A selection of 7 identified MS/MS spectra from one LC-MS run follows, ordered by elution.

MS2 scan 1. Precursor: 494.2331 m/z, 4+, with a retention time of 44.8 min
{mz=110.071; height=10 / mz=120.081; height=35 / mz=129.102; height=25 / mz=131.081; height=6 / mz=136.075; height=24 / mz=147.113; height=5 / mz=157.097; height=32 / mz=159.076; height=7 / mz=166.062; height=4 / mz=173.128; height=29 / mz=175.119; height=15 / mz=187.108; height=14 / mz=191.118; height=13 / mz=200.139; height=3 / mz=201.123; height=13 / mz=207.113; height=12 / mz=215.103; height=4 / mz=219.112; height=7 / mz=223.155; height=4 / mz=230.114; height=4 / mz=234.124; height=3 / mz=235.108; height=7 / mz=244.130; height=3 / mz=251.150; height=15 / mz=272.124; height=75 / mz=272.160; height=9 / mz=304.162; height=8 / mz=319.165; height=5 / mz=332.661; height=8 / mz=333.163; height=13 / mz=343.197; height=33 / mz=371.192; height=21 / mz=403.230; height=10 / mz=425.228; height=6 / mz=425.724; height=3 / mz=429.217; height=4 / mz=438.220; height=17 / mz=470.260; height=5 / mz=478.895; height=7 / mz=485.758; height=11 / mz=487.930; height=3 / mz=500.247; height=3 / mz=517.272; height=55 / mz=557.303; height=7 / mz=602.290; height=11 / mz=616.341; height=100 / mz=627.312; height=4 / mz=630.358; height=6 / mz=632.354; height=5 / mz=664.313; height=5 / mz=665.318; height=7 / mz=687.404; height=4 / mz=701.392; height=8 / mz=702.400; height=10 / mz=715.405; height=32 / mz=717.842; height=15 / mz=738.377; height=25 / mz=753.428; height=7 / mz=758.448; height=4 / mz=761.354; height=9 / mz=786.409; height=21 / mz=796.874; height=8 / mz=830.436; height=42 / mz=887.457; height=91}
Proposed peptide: FAYASPEEEKETMDKAK (prob. 0.90)
Elemental formula: C86H132N20O31S
Observed mass: 1972.903 Da
Labelled peaks: {"y1": 147.11, "y12++": 717.84, "y12+++": 478.90, "y13++": 761.35, "y14++": 796.87, "b2": 219.11, "y1-H2O": 129.10, "y2-H2O": 200.14, "y2-NH3": 201.12, "a2": 191.12, "immonium F": 120.08, "immonium Y": 136.08}
Likely also present: VGDVVNVER (2+, m/z 493.77): b2 157.10, y1 175.12, b3 272.12, y2 304.16, b4 371.19, y3 403.23, b5 470.26, y4 517.27, y5 616.34, y6 715.41, y7 830.44, y8 887.46

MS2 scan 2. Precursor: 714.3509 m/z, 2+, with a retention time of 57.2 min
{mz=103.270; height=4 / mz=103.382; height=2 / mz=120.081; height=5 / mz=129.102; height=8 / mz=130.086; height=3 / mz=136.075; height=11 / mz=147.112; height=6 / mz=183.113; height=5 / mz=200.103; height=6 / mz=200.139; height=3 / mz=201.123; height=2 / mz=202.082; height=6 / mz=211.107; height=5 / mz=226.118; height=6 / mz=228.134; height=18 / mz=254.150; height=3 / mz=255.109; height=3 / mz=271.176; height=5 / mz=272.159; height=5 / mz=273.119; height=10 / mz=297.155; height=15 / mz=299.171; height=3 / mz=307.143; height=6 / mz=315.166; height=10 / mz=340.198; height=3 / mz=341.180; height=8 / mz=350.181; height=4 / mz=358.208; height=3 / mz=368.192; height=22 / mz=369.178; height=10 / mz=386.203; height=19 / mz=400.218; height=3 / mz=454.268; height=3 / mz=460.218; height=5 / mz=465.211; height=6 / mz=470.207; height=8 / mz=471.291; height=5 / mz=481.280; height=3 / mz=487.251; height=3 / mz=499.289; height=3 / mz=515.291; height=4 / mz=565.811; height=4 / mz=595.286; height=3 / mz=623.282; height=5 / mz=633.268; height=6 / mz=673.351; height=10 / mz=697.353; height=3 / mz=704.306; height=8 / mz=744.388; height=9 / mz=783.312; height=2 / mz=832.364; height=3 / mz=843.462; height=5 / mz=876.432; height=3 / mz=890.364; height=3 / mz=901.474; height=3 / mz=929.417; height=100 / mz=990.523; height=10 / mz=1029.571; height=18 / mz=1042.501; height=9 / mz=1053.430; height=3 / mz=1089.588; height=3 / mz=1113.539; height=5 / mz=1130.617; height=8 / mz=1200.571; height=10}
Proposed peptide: LNSAIPQAYYC(cam)K (prob. 0.99)
Elemental formula: C64H98N16O19S
From protein: Tryptophan synthase beta chain (trpB, A0A139KLY2)
Position in protein: 147-158
Observed mass: 1426.687 Da
Labelled peaks: {"y1": 147.11, "y2": 307.14, "y3": 470.21, "y4": 633.27, "y5": 704.31, "y6": 832.36, "y7": 929.42, "y7++": 465.21, "y8": 1042.50, "y9": 1113.54, "y10": 1200.57, "b2": 228.13, "b3": 315.17, "b4": 386.20, "b5": 499.29, "y1-H2O": 129.10, "y1-NH3": 130.09, "b2-NH3": 211.11, "b3-H2O": 297.16, "b4-H2O": 368.19, "b4-NH3": 369.18, "b5-H2O": 481.28, "a2": 200.14, "a4": 358.21, "a5": 471.29, "QA internal": 200.10, "NS internal": 202.08, "PQ internal": 226.12, "SAI-H2O internal": 254.15, "NSA-H2O internal": 255.11, "SAI internal": 272.16, "NSA internal": 273.12, "PQAY internal": 460.22, "PQAYY internal": 623.28, "PQAYYC(cam) internal": 783.31, "immonium Y": 136.08}
Likely also present: VSGM(ox)AAEGGNYVFVAPDKEGK (3+, m/z 714.68): y6 673.35, y7 744.39, b10 890.36, y9 990.52, b11 1053.43, y10 1089.59

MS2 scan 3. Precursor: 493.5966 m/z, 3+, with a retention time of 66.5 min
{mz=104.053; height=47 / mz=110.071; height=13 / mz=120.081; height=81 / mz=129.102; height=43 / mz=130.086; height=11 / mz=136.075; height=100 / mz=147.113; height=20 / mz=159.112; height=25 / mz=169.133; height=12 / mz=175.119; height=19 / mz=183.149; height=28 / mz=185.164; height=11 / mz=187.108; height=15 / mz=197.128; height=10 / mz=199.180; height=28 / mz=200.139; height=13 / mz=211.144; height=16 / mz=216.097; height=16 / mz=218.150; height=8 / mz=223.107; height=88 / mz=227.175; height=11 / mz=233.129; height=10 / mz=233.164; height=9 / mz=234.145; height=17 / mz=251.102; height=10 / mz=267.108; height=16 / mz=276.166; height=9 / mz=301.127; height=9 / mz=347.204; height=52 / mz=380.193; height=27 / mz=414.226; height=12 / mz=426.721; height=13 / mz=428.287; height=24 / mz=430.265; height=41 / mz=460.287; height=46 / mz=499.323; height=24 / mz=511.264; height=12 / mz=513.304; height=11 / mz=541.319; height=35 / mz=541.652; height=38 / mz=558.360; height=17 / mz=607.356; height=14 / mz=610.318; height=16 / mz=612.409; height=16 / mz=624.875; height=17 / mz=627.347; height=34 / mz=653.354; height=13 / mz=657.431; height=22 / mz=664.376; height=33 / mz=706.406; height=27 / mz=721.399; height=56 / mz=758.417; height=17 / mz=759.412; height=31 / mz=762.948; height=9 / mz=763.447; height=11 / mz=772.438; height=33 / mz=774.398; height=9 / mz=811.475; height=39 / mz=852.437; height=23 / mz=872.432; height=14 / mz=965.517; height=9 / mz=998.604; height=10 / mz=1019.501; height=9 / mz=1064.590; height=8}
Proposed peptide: KDGIVNMGGFIATR (prob. 0.99)
Elemental formula: C64H107N19O19S
Observed mass: 1477.768 Da
Labelled peaks: {"y1": 175.12, "y2": 276.17, "y3": 347.20, "y4": 460.29, "y5": 607.36, "y6": 664.38, "y7": 721.40, "y8": 852.44, "y8++": 426.72, "b5": 513.30, "b6": 627.35, "b9": 872.43, "b10": 1019.50, "b6-NH3": 610.32, "immonium M": 104.05, "immonium F": 120.08}
Likely also present: VSYPIYHINNIVKPVSK (4+, m/z 493.53): y1 147.11, b2 187.11, y2 234.15, y4 430.27, y5 558.36, y6 657.43, y9 998.60

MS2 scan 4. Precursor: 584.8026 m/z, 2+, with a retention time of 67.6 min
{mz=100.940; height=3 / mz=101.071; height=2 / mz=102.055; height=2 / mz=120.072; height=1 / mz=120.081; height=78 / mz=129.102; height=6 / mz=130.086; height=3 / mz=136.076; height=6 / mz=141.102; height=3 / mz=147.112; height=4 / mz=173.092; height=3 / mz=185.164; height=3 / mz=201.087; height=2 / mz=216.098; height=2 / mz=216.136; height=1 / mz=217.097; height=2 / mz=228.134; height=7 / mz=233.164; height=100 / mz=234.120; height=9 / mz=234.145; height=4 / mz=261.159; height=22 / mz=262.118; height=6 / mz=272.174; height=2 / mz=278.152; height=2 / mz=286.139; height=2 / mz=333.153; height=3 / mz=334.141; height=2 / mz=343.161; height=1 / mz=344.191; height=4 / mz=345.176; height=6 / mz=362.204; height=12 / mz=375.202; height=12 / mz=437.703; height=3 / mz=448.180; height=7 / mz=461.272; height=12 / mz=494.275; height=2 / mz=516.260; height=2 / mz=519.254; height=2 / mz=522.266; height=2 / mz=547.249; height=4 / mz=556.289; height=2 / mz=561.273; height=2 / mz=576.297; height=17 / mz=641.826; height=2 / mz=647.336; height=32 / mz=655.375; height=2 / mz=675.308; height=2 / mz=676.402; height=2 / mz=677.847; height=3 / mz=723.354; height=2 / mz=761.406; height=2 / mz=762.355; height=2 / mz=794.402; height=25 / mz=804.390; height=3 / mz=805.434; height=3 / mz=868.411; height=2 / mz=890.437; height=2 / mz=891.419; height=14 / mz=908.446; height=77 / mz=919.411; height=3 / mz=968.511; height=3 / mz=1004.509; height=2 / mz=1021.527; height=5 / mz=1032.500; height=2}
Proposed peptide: FINFADVQSK (prob. 0.99)
Elemental formula: C54H81N13O16
Observed mass: 1167.591 Da
Labelled peaks: {"y1": 147.11, "y2": 234.15, "y3": 362.20, "y4": 461.27, "y5": 576.30, "y6": 647.34, "y7": 794.40, "y8": 908.45, "y9": 1021.53, "b2": 261.16, "b3": 375.20, "b4": 522.27, "y1-H2O": 129.10, "y1-NH3": 130.09, "y2-H2O": 216.14, "y3-H2O": 344.19, "y3-NH3": 345.18, "y8-H2O": 890.44, "y8-NH3": 891.42, "y9-NH3": 1004.51, "a2": 233.16, "a4": 494.28, "QS internal": 216.10, "IN internal": 228.13, "NF internal": 262.12, "ADV internal": 286.14, "NFA internal": 333.15, "FAD internal": 334.14, "DVQ internal": 343.16, "NFAD internal": 448.18, "immonium Q": 101.07, "immonium F": 120.08}

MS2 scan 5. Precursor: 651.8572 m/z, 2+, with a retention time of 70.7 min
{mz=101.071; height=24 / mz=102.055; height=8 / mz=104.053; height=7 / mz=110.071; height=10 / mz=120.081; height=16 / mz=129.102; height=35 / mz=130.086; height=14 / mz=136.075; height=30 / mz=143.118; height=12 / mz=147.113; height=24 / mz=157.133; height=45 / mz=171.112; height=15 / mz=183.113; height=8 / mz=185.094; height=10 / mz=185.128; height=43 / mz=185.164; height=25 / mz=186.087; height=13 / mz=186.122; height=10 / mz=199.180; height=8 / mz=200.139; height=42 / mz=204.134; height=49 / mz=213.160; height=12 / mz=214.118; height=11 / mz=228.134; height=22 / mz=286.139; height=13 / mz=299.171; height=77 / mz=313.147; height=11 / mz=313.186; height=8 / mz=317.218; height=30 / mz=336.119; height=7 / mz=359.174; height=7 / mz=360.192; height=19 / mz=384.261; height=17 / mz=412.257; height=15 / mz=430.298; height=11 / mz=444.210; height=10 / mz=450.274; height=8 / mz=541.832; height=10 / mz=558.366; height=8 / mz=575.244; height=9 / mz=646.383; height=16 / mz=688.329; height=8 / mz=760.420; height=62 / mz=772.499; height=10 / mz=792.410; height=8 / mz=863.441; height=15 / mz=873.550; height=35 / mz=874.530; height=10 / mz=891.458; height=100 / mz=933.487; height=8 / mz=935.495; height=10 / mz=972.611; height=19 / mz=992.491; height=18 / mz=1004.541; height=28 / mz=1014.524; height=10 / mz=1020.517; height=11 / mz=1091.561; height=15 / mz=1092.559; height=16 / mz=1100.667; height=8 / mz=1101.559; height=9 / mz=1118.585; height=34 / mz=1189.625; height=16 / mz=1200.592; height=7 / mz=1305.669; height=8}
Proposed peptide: LANLMNSEIIGK (prob. 0.99)
Elemental formula: C56H99N15O18S
Observed mass: 1301.700 Da
Labelled peaks: {"y1": 147.11, "y2": 204.13, "y3": 317.22, "y4": 430.30, "y7": 760.42, "y8": 891.46, "y9": 1004.54, "y10": 1118.59, "y11": 1189.63, "b2": 185.13, "b3": 299.17, "b4": 412.26, "y1-H2O": 129.10, "y1-NH3": 130.09, "y2-H2O": 186.12, "y10-NH3": 1101.56, "a2": 157.13, "a4": 384.26, "IG-CO internal": 143.12, "IG internal": 171.11, "AN internal": 186.09, "NL-CO internal": 200.14, "NL internal": 228.13, "NLM internal": 359.17, "NSEI internal": 444.21, "immonium E": 102.06, "immonium M": 104.05}

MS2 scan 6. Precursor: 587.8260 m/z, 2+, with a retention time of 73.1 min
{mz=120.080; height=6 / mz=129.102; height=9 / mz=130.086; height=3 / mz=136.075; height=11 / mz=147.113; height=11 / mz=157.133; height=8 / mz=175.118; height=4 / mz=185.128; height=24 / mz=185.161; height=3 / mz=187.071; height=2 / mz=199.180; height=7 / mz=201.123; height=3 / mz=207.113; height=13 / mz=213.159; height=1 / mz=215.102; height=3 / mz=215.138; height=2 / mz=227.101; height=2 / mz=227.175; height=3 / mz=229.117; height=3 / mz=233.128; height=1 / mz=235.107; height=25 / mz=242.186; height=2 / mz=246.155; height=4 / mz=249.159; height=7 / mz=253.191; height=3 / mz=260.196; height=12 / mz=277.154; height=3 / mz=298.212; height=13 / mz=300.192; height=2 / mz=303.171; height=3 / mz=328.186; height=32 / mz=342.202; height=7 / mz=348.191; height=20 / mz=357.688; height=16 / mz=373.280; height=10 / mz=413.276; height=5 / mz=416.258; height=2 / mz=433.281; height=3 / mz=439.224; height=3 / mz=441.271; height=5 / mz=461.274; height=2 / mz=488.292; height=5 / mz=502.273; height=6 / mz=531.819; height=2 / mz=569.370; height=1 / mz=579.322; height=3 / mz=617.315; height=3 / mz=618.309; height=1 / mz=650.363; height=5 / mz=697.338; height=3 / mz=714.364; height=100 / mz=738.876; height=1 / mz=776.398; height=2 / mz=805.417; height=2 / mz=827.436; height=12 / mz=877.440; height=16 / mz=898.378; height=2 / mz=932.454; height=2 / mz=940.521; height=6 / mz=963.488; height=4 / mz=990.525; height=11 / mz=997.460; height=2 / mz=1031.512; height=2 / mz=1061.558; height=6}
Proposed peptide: IALYPELEAR (prob. 0.99)
Elemental formula: C54H87N13O16
Observed mass: 1173.637 Da
Labelled peaks: {"y1": 175.12, "y2": 246.16, "y6++": 357.69, "y7": 877.44, "y7++": 439.22, "y8": 990.53, "y9": 1061.56, "b2": 185.13, "b3": 298.21, "b4": 461.27, "a2": 157.13, "a4": 433.28, "ALY internal": 348.19, "immonium Y": 136.08}

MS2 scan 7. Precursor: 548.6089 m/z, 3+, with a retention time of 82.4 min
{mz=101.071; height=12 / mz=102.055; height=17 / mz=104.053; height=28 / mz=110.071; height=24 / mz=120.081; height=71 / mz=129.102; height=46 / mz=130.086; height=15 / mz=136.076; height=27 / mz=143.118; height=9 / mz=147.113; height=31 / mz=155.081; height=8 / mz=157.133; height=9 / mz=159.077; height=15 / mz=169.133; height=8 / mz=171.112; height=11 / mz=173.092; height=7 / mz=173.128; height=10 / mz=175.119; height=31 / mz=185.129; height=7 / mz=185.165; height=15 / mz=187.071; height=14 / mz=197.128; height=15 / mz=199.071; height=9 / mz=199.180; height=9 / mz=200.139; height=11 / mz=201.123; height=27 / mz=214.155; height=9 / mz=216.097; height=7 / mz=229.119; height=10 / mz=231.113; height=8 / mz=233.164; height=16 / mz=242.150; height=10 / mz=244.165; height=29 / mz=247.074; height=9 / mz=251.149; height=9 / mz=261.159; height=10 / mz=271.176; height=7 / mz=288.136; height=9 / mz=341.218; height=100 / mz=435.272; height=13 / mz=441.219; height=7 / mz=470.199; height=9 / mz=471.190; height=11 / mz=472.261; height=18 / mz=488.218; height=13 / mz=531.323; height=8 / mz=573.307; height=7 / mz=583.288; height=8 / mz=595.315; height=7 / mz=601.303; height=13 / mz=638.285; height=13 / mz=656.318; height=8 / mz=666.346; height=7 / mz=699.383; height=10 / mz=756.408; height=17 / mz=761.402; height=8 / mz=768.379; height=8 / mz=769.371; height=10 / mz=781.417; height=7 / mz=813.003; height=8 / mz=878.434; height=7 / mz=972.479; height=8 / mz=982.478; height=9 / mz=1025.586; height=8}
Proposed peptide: QLMDIADTGNIMPPK (prob. 0.99)
Elemental formula: C70H118N18O23S2
Observed mass: 1642.805 Da
Labelled peaks: {"y1": 147.11, "y2": 244.17, "y3": 341.22, "y3++": 171.11, "y4": 472.26, "y6": 699.38, "y7": 756.41, "y9": 972.48, "b2": 242.15, "b4": 488.22, "b5": 601.30, "y1-H2O": 129.10, "y1-NH3": 130.09, "b4-NH3": 471.19, "b5-H2O": 583.29, "a1": 101.07, "a2": 214.16, "a5": 573.31, "immonium M": 104.05}

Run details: Enzyme used for proteolysis: trypsin. Acquisition: HCD on Orbitrap Exploris 480.